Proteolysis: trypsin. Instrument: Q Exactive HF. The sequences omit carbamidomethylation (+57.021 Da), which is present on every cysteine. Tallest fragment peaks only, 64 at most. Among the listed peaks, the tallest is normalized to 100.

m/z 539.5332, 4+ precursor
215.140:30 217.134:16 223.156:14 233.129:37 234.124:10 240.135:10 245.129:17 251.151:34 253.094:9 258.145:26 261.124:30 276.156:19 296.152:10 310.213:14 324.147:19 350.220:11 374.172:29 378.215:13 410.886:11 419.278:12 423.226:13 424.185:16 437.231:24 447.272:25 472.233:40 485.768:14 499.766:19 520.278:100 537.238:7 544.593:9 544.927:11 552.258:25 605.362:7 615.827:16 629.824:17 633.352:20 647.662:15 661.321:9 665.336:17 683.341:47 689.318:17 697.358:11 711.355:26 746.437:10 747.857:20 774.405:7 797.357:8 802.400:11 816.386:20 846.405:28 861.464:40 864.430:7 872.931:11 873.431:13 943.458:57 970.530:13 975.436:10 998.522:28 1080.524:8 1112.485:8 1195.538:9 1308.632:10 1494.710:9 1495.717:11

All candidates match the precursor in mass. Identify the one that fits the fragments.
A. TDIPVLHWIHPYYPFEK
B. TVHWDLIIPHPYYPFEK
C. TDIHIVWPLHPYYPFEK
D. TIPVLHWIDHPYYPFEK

Which one? D, TIPVLHWIDHPYYPFEK. b and y ions that find a matching peak: 8 for A, 8 for B, 8 for C and 17 for D.

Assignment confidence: near certain
Fragment annotation: b2 at 215.140; int PF-CO at 217.134; int LH-CO at 223.156; int PY-CO at 233.129; int PF at 245.129; int LH at 251.151; int DH at 253.094; y2-H2O at 258.145; int PY at 261.124; y2 at 276.156; int HW-CO at 296.152; int IPV at 310.213; int HW at 324.147; int VLH at 350.220; int PFE at 374.172; y3 at 423.226; int PYY at 424.185; int LHW at 437.231; int PVLH at 447.272; y7²⁺ at 472.233; y4 at 520.278; int YPFE at 537.238; y12³⁺ at 544.593; y12³⁺ M+1 at 544.927; int HWID at 552.258; int PVLHW at 633.352; y15³⁺ at 647.662; y5-H2O at 665.336; y5 at 683.341; int PVLHWI at 746.437; y11²⁺ at 747.857; int PYYPFE at 797.357; y12²⁺ at 816.386; y6 at 846.405; y13²⁺ at 872.931; y13²⁺ M+1 at 873.431; y7 at 943.458; y8 at 1080.524; y9 at 1195.538; y10 at 1308.632; y11 at 1494.710; y11 M+1 at 1495.717